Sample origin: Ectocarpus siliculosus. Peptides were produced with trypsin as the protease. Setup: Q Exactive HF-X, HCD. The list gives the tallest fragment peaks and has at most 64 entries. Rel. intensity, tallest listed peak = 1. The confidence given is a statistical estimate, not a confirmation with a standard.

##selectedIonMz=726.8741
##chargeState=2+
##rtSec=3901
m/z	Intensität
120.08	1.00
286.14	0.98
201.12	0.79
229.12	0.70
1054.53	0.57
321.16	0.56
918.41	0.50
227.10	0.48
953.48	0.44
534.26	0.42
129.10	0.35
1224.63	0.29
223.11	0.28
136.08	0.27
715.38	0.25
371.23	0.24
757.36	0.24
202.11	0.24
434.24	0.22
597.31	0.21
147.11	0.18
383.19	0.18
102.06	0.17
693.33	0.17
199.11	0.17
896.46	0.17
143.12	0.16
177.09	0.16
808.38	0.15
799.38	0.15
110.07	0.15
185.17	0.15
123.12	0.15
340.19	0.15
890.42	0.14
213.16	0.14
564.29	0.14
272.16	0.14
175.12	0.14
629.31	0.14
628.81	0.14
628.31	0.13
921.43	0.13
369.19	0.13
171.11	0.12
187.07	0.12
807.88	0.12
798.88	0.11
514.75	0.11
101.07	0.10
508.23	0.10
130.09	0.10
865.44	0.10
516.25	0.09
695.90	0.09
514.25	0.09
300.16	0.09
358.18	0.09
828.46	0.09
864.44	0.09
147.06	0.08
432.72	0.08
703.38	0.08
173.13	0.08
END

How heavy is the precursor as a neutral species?
Take the m/z, subtract 1.00728, multiply what remains by 2, and you get 1451.734 Da.

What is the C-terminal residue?
Lysine, i.e. K.

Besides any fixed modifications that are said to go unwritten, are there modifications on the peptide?
Yes, this peptide carries propionamide on C12.

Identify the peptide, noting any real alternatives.
VEGLTGGIEYLC[Propionamide]K - 0.90

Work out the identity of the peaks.
102.06,Imm-E
129.10,y1-H2O
130.09,y1-NH3
136.08,Imm-Y
147.11,y1
201.12,a2
229.12,b2
272.16,internal GLT
286.14,b3
300.16,internal EGL
321.16,y2
434.24,y3
597.31,y4
896.46,y7
953.48,y8
1054.53,y9
1224.63,y11

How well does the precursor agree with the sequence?
Compared with the calculated m/z (726.8738), the error amounts to +0.4 ppm.

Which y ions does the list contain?
y1, y2, y3, y4, y7, y8, y9 and y11.

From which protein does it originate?
Dihydrolipoyl dehydrogenase (GCSL, D8LBF4), residues 125 to 137.

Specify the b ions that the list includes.
b2 and b3.